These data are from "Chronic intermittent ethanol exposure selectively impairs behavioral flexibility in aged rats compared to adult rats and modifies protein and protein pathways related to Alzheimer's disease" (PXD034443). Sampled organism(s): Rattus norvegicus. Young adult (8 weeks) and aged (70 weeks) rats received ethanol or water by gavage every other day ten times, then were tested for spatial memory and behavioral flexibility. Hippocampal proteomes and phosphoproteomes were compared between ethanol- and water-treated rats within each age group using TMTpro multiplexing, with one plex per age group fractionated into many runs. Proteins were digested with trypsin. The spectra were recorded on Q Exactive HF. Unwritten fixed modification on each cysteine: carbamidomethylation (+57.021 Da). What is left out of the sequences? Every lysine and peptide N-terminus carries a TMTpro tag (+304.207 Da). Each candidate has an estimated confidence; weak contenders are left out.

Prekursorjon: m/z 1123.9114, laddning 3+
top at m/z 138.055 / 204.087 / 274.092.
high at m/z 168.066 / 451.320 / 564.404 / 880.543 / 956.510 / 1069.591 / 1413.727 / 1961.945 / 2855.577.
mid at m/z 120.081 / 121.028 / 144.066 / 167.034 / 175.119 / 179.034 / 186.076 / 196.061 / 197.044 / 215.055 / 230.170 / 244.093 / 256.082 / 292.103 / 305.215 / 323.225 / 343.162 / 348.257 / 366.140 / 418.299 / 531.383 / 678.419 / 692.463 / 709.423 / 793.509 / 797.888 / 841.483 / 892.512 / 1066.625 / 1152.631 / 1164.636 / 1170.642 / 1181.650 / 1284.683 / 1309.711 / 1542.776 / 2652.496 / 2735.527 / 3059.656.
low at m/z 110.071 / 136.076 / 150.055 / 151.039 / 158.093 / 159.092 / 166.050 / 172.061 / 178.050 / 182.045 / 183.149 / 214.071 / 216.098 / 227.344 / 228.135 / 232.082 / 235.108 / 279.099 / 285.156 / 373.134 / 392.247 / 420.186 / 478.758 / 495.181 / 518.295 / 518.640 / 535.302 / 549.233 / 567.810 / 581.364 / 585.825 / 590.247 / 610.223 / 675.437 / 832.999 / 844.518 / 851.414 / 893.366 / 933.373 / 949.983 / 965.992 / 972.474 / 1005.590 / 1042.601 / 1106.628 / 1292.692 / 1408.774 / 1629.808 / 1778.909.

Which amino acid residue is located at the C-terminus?
Lysine, symbol K.

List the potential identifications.
- ILM[Oxidation]YDITNEESFNAVQDWSTQIK (prob. 99%)

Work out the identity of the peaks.
* 451.320 = y1+
* 1413.727 = b9+
* 880.543 = y5+
* 564.404 = y2+
* 956.510 = b5+
* 1069.591 = b6+
* 1961.945 = b14+
* 793.509 = y4+
* 1170.642 = b7+
* 1181.650 = y7+
* 1309.711 = y8+
* 1542.776 = b10+
* 1066.625 = y6+
* 120.081 = imm F
* 678.419 = b3+
* 692.463 = y3+
* 1284.683 = b8+
* 418.299 = b1+
* 892.512 = b5-CH4SO+
* 531.383 = b2+
* 841.483 = b4+
* 305.215 = cleaved tag
* 1152.631 = b7-H2O+
* 343.162 = VQD internal
* 675.437 = y3-NH3+
* 136.076 = imm Y
* 420.186 = SFNA internal
* 159.092 = imm W
* 1629.808 = b11+
* 373.134 = NEE internal
* 1005.590 = b6-CH4SO+
* 1292.692 = y8-NH3+
* 1408.774 = y9+
* 285.156 = NAV internal

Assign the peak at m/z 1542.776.
The peak at m/z 1542.776 is the ion b10+, which here means the first 10 residues (ILMYDITNEE), charge 1+.